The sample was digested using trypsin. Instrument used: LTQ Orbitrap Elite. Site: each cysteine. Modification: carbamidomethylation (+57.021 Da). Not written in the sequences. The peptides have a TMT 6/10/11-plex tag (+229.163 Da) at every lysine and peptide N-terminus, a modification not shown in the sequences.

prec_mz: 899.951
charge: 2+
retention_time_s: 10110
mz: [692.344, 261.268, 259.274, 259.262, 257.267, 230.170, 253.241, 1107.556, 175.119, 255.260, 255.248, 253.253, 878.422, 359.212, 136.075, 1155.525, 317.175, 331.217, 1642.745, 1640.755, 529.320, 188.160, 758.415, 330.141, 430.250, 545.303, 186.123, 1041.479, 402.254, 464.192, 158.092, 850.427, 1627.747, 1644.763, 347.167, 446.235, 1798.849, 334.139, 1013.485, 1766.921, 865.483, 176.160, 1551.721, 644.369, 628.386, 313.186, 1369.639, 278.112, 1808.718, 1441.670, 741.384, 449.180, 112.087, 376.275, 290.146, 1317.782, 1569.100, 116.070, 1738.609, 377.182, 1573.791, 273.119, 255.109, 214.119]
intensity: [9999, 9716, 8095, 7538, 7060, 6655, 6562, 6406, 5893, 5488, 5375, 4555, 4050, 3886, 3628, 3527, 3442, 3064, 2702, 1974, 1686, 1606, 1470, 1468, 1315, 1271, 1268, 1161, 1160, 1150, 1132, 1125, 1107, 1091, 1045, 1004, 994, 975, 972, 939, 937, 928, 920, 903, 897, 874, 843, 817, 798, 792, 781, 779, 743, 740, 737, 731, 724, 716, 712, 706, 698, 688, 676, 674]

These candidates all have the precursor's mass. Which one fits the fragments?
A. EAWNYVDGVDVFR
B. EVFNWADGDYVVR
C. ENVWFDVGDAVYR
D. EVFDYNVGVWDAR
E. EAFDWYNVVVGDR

EAFDWYNVVVGDR, option E. b and y ions matched to peaks: 4 for A, 2 for B, 3 for C, 2 for D and 15 for E.

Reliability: near certain
Fragment annotation: 175.119: y1; 290.146: y2; 347.167: y3; 446.235: y4; 545.303: y5; 644.369: y6; 758.415: y7; 1107.556: y9; 1369.639: y11; 359.212: b1; 430.250: b2; 692.344: b4; 878.422: b5; 1041.479: b6; 1155.525: b7; 158.092: y1-NH3; 273.119: y2-NH3; 330.141: y3-NH3; 741.384: y7-NH3; 331.217: a1; 402.254: a2; 850.427: a5; 1013.485: a6; 313.186: int. NVV; 334.139: int. AFD; 377.182: int. YNV; 449.180: int. FDW; 464.192: int. WYN; 112.087: R-NH3 immonium; 136.075: Y immonium; 230.170: intact tag